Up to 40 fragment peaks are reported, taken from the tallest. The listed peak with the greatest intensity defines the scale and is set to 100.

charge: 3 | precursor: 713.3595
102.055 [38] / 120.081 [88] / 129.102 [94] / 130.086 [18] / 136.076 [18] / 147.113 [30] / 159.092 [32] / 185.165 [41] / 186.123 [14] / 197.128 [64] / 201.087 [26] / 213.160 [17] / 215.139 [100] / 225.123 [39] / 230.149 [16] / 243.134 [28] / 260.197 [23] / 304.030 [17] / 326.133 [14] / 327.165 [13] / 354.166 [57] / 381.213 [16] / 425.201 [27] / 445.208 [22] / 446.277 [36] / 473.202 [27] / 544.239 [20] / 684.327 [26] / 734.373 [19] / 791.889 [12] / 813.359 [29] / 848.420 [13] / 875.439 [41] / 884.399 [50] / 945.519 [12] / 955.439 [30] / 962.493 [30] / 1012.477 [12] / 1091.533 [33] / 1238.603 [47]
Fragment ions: y1 +K = 147.113, y2 +L = 260.197, y3 +W = 446.277, y8 = 962.493, y9 +E = 1091.533, y10 +F = 1238.603, y12 2+ +TK = 734.373, y13 2+ +D = 791.889, y14 2+ +I = 848.420, b2 +EL = 243.134, y1-H2O = 129.102, y1-NH3 = 130.086, y15-NH3 2+ = 875.439, b2-H2O = 225.123, b3-H2O = 354.166, b4-H2O = 425.201, a1 = 102.055, a2 = 215.139, int. EA = 201.087, int. TK = 230.149, imm. F = 120.081, imm. W = 159.092
Interpretation: ELEAIDTKFESSENVWLK [confident, 99%]
Modifications: none
Elemental formula: C96H148N22O33
Theoretical neutral mass: 2137.0579 Da
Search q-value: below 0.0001
Residues whose order the peaks leave open: E1-L2, E3-A4, T7-K8, S11-V15

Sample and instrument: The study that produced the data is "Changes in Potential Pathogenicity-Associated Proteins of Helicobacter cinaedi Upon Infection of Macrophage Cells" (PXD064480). Sample species: Helicobacter cinaedi CCUG 18818 = ATCC BAA-847. Conditions of this sample: strain: ATCC BAA-847. Protein cleavage by trypsin. These spectra were measured on Q Exactive HF.